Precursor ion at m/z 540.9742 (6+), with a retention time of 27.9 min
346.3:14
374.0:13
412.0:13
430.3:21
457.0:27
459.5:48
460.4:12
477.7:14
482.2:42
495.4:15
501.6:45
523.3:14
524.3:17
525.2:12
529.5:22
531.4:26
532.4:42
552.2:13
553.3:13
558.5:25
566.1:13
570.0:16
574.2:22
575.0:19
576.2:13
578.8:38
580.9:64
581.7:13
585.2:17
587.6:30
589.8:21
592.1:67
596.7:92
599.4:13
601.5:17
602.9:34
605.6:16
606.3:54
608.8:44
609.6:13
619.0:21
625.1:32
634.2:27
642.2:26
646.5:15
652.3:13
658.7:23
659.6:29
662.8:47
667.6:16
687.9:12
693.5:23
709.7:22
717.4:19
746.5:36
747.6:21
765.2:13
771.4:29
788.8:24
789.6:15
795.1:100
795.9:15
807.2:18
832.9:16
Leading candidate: SKEHINIGTIGHVDHGKTTLTAAISTVLAKK
Posterior probability: 0.99
Share of listed intensity explained: 27%
Bond coverage: 9 of 30
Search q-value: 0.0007
Source protein: Elongation factor Tu (tuf, Q4A7K0)
Position in protein: 15-45
Residues the ladder does not order: S1-H4, I5-I7, G8-D14, H15-A23, A29-K31
What each peak is: y3 346.3; y4 459.5; y5 558.5; y6 659.6; y7 746.5; y17^3 580.9; b4 482.2; b7^2 412.0; b23^3 795.1; y12^2 or b17^3 608.8; y4 iso1 460.4; y7 iso1 747.6

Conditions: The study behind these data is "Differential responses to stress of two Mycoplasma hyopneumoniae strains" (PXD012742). Species listed for the study: Mesomycoplasma hyopneumoniae J and Mesomycoplasma hyopneumoniae 7448. The sample: strain: 7448; treatment: control (no stress). The digesting enzyme was trypsin. Peptides were fragmented with CID and the spectra were recorded on LTQ Orbitrap Elite. Low-resolution MS/MS; allow 0.5 m/z on fragment masses.